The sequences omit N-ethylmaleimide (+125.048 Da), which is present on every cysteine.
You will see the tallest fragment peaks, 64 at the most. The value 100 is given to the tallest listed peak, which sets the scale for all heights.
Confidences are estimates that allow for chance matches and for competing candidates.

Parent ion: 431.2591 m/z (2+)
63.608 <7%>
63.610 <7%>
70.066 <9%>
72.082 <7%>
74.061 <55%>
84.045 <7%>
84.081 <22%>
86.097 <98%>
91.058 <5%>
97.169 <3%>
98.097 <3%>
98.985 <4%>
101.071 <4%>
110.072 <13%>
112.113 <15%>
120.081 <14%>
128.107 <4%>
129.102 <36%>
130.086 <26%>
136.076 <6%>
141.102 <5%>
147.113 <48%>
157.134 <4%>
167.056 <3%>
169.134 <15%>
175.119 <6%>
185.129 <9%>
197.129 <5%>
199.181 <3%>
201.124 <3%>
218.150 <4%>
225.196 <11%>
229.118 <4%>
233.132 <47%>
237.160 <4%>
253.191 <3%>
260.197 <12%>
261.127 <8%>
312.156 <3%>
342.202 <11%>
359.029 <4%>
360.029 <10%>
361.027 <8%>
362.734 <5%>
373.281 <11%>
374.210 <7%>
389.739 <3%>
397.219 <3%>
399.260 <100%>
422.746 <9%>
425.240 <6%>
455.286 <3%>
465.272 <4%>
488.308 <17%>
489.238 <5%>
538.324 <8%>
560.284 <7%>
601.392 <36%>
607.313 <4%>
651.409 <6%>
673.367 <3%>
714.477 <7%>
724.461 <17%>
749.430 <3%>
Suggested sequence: M[Oxidation]LLDLLK, very high
Mods: oxidation on M1 | Calculated mass: 860.5041 Da | Mass error: -0.6 ppm | Share of listed intensity explained: 63% | Observed mass: 860.504 Da | Order not shown by the fragments: none
Assigned peaks: 399.26 [parent-CH4SO++], 86.10 [Imm-L/I], 147.11 [y1], 233.13 [a2], 129.10 [y1-H2O], 601.39 [y5], 130.09 [y1-NH3], 84.08 [Imm-K-NH3], 488.31 [y4], 260.20 [y2], 342.20 [internal LLD], 373.28 [y3], 422.75 [parent-NH3++], 261.13 [b2], 538.32 [b5-CH4SO], 714.48 [y6], 374.21 [b3], 651.41 [b6-CH4SO], 425.24 [b4-CH4SO], 489.24 [b4], 197.13 [b2-CH4SO], 455.29 [internal LLDL]

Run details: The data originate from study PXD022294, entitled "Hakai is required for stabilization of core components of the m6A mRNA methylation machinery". Origin (species): Drosophila melanogaster. Sample details: strain: S2R+; material: cells; genotype: control knockdown (lacZ dsRNA). Cleaved with trypsin. Mass spectrometer Q Exactive Plus, fragmentation HCD.